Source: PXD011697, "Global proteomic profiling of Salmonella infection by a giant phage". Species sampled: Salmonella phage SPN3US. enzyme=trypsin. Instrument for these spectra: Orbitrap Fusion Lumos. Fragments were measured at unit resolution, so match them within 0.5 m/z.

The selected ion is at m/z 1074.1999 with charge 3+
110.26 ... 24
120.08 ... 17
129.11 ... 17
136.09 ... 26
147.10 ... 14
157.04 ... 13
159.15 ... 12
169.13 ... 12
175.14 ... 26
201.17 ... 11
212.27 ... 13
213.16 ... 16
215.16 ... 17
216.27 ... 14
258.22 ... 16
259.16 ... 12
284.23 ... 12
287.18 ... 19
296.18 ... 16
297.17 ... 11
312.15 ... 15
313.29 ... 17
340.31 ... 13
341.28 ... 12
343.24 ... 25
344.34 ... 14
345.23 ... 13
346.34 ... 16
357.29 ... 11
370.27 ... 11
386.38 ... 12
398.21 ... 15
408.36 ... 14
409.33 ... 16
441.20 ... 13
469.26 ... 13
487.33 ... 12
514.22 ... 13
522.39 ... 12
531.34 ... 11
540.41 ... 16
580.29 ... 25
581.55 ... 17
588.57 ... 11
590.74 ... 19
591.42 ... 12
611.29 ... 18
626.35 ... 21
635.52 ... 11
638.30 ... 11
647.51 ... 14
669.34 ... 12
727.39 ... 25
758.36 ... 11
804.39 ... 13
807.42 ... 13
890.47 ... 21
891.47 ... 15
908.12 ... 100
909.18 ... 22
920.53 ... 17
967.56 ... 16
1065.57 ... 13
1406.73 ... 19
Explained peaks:
mz,ion
147.10,y1
408.36,y4
580.29,y6
727.39,y7
890.47,y8
157.04,b2
258.22,b3
386.38,b5
487.33,b6
647.51,b14(2+)
469.26,b6-H2O
129.11,a2 or y1-H2O
908.12,y16(2+) or b19(2+)
1406.73,y12 or b15
110.26,imm H
120.08,imm F
136.09,imm Y
159.15,imm W
891.47,y8+i
What it could be:
1. VGTGATGDIATVHLLPPTLMAQWYFGDSSSK, 90%
Formula: C145H222N36O45S
Monoisotopic mass: 3219.5911 Da
Precursor error: -4.1 ppm
Intensity explained: 38%
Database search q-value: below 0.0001
Observed mass: 3219.578 Da